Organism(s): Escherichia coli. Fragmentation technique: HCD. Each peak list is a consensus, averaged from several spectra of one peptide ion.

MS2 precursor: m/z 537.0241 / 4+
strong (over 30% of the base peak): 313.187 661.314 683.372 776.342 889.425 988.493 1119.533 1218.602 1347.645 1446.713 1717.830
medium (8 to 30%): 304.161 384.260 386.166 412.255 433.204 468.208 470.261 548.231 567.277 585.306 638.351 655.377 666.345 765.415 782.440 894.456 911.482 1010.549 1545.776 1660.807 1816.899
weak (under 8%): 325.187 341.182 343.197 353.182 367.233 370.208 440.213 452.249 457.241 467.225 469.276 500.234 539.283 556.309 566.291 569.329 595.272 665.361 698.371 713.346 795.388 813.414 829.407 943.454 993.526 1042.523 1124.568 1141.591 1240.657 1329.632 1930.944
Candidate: VVNVGDVVEVM(+15.99)VLDIDEER
Certainty: 0.99
PTMs: oxidation on M11
Calculated mass: 2144.0671 Da
Intensity explained: 49%
Bond coverage: 14 of 18
Order taken from the database: V1-N3, D6-V7, E18-R19
Marked peaks:
y2	304.161
b3	313.187
internal VNVG	370.208
a4	384.260
internal NVGD	386.166
b4	412.255
y3	433.204
b5-NH3	452.249
b5	469.276
y4	548.231
b6-H2O	566.291
b6-NH3	567.277
a7	655.377
y5	661.314
b7-H2O	665.361
b7-NH3	666.345
b7	683.372
b8-NH3	765.415
y6	776.342
b8	782.440
y7	889.425
b9-NH3	894.456
b9	911.482
y8	988.493
b10-NH3	993.526
b10	1010.549